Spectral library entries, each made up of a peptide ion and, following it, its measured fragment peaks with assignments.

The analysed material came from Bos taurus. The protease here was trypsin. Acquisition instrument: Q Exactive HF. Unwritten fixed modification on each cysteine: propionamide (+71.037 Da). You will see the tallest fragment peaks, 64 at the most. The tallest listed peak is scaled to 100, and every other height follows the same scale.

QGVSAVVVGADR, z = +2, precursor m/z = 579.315
84.081 | 32; 86.097 | 83; 100.708 | 18; 101.071 | 23 <a(1)>; 129.102 | 41
136.076 | 21; 152.913 | 18; 168.077 | 31 <b(2)-H2O>; 175.118 | 46 <y(1)>; 186.087 | 37 <b(2)>
268.128 | 33 <b(3)-NH3>; 285.154 | 38 <b(3)>; 303.574 | 26; 355.162 | 24 <b(4)-NH3>; 408.187 | 35
418.202 | 37 <y(4)>; 471.764 | 85; 517.270 | 58 <y(5)>; 570.313 | 100 <prec-H2O 2+>; 616.339 | 80 <y(6)>
715.395 | 40; 716.414 | 24; 786.435 | 32 <y(8)>; 846.585 | 24; 873.476 | 87 <y(9)>
How sure: 0.99

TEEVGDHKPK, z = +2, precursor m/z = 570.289
84.045 | 8 <E-H2O immonium>; 84.081 | 22 <K-NH3 immonium>; 102.055 | 9 <E immonium>; 108.950 | 10; 109.549 | 8
110.071 | 14 <H immonium>; 129.102 | 37 <y(1)-H2O>; 147.113 | 11 <y(1)>; 203.102 | 100 <a(2)>; 212.958 | 35
212.983 | 14; 226.116 | 10; 226.155 | 15 <y(2)-H2O>; 231.097 | 95 <b(2)>; 244.165 | 54 <y(2)>
259.090 | 9 <int. EE>; 261.157 | 11; 263.036 | 9; 266.160 | 15 <int. HK>; 303.558 | 14
319.174 | 9; 360.141 | 58 <b(3)>; 372.261 | 14 <y(3)>; 381.518 | 9; 390.723 | 14 <y(7) 2+>
438.210 | 25 <int. GDHK>; 446.236 | 20 <y(8)-H2O 2+>; 509.320 | 32 <y(4)>; 510.766 | 10 <y(9)-H2O 2+>; 519.767 | 10 <y(9) 2+>
537.277 | 26; 552.274 | 20; 561.281 | 67 <prec-H2O 2+>; 666.318 | 15; 681.361 | 45 <y(6)>
682.375 | 12; 780.432 | 33 <y(7)>; 834.181 | 10; 896.400 | 24 <b(8)>; 909.477 | 30 <y(8)>
948.044 | 10
How sure: 0.99

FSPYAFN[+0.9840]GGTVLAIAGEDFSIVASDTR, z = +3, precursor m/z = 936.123
196.801 | 9; 204.134 | 11; 233.128 | 10; 235.108 | 12 <b(2)>; 276.166 | 100 <y(2)>
303.553 | 20; 303.588 | 11; 332.160 | 9 <b(3)>; 348.255 | 11; 373.134 | 18 <int. AGED>
391.193 | 16 <y(3)>; 478.228 | 41 <y(4)>; 520.834 | 10; 536.837 | 10; 546.772 | 9 <y(10)-H2O 2+>
549.263 | 67 <y(5)>; 552.268 | 9; 566.259 | 22 <b(5)>; 596.311 | 11; 648.330 | 81 <y(6)>
713.328 | 17 <b(6)>; 761.410 | 26 <y(7)>; 766.672 | 10; 788.395 | 9; 848.445 | 50 <y(8)>
890.398 | 11; 908.417 | 13; 938.993 | 15; 977.478 | 14; 978.448 | 12
995.516 | 46 <y(9)>; 996.500 | 33; 997.480 | 12; 1025.430 | 12 <b(10)-H2O>; 1064.547 | 9
1092.534 | 14 <y(10)-H2O>; 1093.524 | 10 <y(10)-NH3>; 1106.498 | 9; 1110.545 | 29 <y(10)>; 1121.952 | 10
1124.498 | 13 <b(11)-H2O>; 1142.512 | 18 <b(11)>; 1239.581 | 23 <y(11)>; 1296.603 | 88 <y(12)>; 1308.644 | 11
1326.627 | 25 <b(13)>; 1367.628 | 38 <y(13)>; 1368.653 | 40; 1395.610 | 12; 1439.694 | 10
1480.718 | 17 <y(14)>; 2410.522 | 10
How sure: 0.90